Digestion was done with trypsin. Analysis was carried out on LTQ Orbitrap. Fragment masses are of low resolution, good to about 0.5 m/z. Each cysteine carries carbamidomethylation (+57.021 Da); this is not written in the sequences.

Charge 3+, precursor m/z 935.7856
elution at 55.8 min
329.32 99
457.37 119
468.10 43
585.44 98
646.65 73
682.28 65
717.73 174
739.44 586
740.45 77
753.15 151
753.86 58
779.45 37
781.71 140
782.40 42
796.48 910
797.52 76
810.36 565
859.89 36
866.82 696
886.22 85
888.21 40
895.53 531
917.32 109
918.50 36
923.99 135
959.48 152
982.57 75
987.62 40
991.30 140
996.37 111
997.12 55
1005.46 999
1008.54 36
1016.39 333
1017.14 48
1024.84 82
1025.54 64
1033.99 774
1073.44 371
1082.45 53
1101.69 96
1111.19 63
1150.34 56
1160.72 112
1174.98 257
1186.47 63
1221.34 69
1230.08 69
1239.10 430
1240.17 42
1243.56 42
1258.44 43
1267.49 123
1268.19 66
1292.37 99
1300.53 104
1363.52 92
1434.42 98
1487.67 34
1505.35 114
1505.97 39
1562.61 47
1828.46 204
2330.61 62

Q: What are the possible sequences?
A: GPGQQGPGGSGGAAAAAAAAGGLGGYGPGQQGPR
Match confidence: 99%
Could also be: nothing close

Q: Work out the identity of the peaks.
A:
  329.32 y3
  457.37 y4
  585.44 y5
  739.44 y7
  796.48 y8
  959.48 y9
  1016.39 y10
  1073.44 y11
  1186.47 y12
  1243.56 y13
  1300.53 y14
  468.10 b5
  1008.54 b13
  1150.34 b15
  1221.34 b16
  1292.37 b17
  646.65 b17++
  1363.52 b18
  682.28 b18++
  1434.42 b19
  717.73 b19++
  753.15 b20++
  1562.61 b21
  781.71 b21++
  810.36 b22++
  866.82 b23++
  895.53 b24++
  923.99 b25++
  1005.46 b26++
  1033.99 b27++
  1082.45 b28++
  1111.19 b29++
  1174.98 b30++
  1239.10 b31++
  1267.49 b32++
  779.45 y8-NH3
  1160.72 y29-H2O++
  991.30 b13-NH3
  1487.67 b20-H2O
  886.22 b24-H2O++
  996.37 b26-H2O++
  1024.84 b27-H2O++
  1230.08 b31-H2O++
  1258.44 b32-H2O++
  740.45 y7 iso1
  797.52 y8 iso1